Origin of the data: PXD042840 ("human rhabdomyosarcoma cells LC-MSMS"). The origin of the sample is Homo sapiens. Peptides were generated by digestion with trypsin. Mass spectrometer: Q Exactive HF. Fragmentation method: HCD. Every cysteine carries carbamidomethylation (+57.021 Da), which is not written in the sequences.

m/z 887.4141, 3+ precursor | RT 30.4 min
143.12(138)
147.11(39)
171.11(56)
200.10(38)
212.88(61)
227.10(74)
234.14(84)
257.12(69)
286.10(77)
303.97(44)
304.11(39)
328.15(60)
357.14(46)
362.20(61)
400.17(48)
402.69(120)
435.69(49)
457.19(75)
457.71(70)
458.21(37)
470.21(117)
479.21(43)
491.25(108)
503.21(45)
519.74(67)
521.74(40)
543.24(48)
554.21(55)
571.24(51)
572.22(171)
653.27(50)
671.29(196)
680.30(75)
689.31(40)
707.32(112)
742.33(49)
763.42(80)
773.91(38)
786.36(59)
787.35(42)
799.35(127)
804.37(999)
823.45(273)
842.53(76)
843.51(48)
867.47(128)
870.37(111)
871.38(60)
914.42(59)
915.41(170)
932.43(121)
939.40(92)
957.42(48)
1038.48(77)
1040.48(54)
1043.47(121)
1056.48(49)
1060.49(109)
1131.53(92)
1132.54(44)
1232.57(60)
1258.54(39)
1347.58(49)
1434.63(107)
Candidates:
* AVPETEDVQASVSDTAQQPSEEQSK, 99%
Modified residues: none
Error: +4.1 ppm
Share of listed intensity explained: 64%
Cleavages seen: 14 of 24
Source protein: AN1-type zinc finger protein 6 (ZFAND6, Q6FIF0)
Protein's organism: Homo sapiens
Neutral mass: 2659.220 Da
Peak assignments: 147.11: y(1)+; 234.14: y(2)+; 362.20: y(3)+; 491.25: y(4)+; 707.32: y(6)+; 804.37: y(7)+; 402.69: y(7)++; 932.43: y(8)+; 1060.49: y(9)+; 1131.53: y(10)+; 1232.57: y(11)+; 1434.63: y(13)+; 171.11: b(2)+; 742.33: b(7)+; 1040.48: b(10)+; 689.31: y(6)-H2O+; 786.36: y(7)-H2O+; 787.35: y(7)-NH3+; 914.42: y(8)-H2O+; 915.41: y(8)-NH3+; 457.71: y(8)-H2O++; 458.21: y(8)-NH3++; 1043.47: y(9)-NH3+; 521.74: y(9)-H2O++; 143.12: a(2)+; 200.10: QA internal; 227.10: PE internal; 257.12: QQ internal; 286.10: SDT-H2O internal; 304.11: SDT internal; 328.15: PET internal; 457.19: PETE internal; 572.22: PETED internal; 671.29: PETEDV internal